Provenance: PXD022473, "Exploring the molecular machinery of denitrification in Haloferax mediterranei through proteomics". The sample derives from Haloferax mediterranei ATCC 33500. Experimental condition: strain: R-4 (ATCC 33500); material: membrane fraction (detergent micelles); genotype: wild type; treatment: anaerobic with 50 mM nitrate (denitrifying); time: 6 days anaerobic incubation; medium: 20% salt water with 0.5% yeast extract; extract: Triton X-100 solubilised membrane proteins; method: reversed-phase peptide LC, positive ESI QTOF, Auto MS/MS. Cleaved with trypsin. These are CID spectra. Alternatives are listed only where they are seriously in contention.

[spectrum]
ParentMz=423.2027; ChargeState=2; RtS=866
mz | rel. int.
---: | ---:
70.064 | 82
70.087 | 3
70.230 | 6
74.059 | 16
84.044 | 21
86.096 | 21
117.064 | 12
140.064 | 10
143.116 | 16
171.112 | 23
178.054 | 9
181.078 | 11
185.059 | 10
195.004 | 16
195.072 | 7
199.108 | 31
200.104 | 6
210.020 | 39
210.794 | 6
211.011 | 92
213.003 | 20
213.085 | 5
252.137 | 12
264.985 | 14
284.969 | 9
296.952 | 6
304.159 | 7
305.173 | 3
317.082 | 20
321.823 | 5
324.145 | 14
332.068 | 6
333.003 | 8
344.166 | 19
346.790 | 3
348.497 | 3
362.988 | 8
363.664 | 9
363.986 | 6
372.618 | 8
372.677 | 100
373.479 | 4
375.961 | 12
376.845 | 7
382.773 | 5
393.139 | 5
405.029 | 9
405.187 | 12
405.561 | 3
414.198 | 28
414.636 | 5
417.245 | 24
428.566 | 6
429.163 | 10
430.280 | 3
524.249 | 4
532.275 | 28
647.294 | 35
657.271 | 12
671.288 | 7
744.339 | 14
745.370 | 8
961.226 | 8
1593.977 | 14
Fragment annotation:
372.68	y6^2+
70.06	imm P
647.29	y5
199.11	b2
414.20	precursor-H2O^2+
532.28	y4
417.25	y3
171.11	a2
84.04	imm E-H2O
86.10	imm L/I
74.06	a1
744.34	y6
429.16	b4
671.29	b6
304.16	y2
213.09	internal PD
Top candidate: TPDDLER, very high, 99%
Calculated mass: 844.3927 Da; Mass error: -2.1 ppm; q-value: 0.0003; From protein: proline dehydrogenase (yusM, I3R1E5); Taxon: Haloferax mediterranei; Measured neutral mass: 844.391 Da